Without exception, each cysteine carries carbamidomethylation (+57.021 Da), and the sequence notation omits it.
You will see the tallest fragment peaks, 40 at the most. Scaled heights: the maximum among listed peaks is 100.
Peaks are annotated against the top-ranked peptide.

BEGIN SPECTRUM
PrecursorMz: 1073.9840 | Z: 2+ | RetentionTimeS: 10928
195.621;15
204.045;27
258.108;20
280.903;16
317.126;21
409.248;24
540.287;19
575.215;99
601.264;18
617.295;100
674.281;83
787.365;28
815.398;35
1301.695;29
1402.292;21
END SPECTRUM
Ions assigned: y5 617.295; y7 +PT 815.398; b1 +[+43.0058]-C 204.045; b2 +I 317.126; b4 +EE 575.215; b5 +V 674.281; b6 +L 787.365; y2-H2O 258.108; IPTP internal 409.248; PTPIM internal 540.287
Peptide call: [+43.0058]-CIEEVLADMDIPTPIMEQ, probability 40%

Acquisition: Sample source (organism): Nematostella vectensis. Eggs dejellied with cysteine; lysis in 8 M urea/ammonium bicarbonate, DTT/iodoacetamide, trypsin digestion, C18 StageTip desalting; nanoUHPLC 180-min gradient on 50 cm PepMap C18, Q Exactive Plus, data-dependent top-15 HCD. The proteins had been digested by trypsin. Peptides were fragmented with HCD.